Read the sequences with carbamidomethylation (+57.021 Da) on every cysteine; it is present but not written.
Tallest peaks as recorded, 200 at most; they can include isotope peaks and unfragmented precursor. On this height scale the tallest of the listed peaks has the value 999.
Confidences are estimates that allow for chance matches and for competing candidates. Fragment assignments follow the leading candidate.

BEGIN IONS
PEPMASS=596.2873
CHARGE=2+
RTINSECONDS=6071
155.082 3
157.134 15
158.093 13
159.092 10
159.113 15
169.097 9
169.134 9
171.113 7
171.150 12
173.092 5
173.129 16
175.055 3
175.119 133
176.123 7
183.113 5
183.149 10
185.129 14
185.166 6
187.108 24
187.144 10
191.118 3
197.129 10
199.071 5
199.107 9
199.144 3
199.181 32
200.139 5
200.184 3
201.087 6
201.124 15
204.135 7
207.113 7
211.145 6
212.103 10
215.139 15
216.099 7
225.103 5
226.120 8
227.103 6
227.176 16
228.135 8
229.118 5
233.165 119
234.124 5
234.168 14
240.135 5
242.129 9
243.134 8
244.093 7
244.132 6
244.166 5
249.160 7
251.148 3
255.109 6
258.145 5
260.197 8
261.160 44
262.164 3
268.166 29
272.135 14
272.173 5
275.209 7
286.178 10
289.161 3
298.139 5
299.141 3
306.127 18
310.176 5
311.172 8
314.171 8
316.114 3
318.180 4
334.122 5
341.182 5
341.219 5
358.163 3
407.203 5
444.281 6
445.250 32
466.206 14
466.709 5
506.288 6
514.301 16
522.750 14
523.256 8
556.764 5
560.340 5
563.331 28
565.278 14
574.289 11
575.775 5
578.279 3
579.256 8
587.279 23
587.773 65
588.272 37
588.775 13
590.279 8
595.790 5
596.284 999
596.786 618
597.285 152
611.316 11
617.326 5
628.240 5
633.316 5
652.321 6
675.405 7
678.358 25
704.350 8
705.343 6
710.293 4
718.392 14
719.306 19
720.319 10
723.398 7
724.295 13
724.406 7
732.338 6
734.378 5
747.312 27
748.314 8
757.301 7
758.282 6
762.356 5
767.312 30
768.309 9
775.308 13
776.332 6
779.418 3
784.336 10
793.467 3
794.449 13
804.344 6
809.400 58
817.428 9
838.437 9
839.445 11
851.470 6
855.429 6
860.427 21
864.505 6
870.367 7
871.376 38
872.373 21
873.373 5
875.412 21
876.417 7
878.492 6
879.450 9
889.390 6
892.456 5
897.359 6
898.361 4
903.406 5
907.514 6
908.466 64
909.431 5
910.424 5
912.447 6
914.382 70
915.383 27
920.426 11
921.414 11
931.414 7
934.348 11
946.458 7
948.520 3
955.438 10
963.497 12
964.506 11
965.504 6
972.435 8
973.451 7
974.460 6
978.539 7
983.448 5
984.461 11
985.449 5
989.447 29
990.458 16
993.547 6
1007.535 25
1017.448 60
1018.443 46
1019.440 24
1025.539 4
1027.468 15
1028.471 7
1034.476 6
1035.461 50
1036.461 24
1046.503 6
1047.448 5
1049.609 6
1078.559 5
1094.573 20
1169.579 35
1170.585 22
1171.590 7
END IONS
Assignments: no assignments
Likeliest peptide: no reliable match
Precursor neutral mass: 1190.560 Da

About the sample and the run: Digestion was done with trypsin. Acquisition was done on Q Exactive.